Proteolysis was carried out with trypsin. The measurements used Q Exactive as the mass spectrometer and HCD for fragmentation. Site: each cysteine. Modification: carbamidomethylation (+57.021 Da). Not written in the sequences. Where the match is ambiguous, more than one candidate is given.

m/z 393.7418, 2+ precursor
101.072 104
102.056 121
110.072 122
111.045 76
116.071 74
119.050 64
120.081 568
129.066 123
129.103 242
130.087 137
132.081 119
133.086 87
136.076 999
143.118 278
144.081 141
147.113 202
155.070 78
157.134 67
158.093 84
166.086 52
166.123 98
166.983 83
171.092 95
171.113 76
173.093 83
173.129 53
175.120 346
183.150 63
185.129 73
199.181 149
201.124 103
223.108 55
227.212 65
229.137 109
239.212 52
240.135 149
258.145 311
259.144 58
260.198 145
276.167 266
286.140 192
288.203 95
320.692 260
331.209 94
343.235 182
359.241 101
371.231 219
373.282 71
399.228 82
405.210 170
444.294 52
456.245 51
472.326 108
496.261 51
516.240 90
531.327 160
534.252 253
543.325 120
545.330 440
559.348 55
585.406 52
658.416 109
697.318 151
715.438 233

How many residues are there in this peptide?
8 amino acid residues.

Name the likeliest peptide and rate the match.
AGIGDIIK - 99%

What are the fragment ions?
101.07 -> a_2; 129.07 -> b_2; 129.10 -> y_1-H2O; 130.09 -> y_1-NH3; 147.11 -> y_1; 260.20 -> y_2; 373.28 -> y_3; 545.33 -> y_5; 658.42 -> y_6; 715.44 -> y_7

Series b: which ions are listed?
b2.

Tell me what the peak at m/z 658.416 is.
m/z 658.416 is identified as y_6, representing the last 6 residues (IGDIIK), charge 1+.